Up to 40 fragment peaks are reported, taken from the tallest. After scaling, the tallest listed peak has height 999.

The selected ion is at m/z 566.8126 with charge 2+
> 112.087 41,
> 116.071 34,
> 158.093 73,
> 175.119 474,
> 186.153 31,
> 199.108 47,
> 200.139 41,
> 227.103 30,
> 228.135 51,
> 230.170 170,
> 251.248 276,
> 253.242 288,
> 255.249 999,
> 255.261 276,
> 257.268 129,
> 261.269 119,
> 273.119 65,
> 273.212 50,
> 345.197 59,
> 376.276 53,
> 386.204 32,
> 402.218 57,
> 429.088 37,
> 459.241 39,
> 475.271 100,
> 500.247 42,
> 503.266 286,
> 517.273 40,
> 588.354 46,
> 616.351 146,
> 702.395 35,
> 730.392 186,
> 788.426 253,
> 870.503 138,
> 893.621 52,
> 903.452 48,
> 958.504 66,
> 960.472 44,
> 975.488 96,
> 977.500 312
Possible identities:
1. [TMT6plex]-DGTINLDR (prob. 99%)
Intensity explained: 41%; From protein: Fatty acid synthase (A0A3Q2DDZ3); Species: Cyprinodon variegatus; Neutral mass: 1131.611 Da; Residues the ladder does not order: L6-D7
Explained peaks: {"Imm-R-NH3": 112.09, "y1-NH3": 158.09, "y1": 175.12, "tag ion": 230.17, "y2-NH3": 273.12, "b1": 345.20, "y3-NH3": 386.20, "b2": 402.22, "a3": 475.27, "y4-NH3": 500.25, "b3": 503.27, "y4": 517.27, "a4": 588.35, "b4": 616.35, "a5": 702.40, "b5": 730.39, "y7": 788.43, "b7": 958.50}

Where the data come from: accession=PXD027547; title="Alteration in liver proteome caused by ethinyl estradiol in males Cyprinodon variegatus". The specimen is from Cyprinodon variegatus. The sample: run type: fraction series; material: liver; sex: male; TMT mix: 5 ethinyl estradiol 100 ng/L pools and 5 solvent control (DMSO) pools; time: 7 days exposure. Enzymatic digestion was performed using trypsin. The instrument in this experiment was LTQ Orbitrap Elite.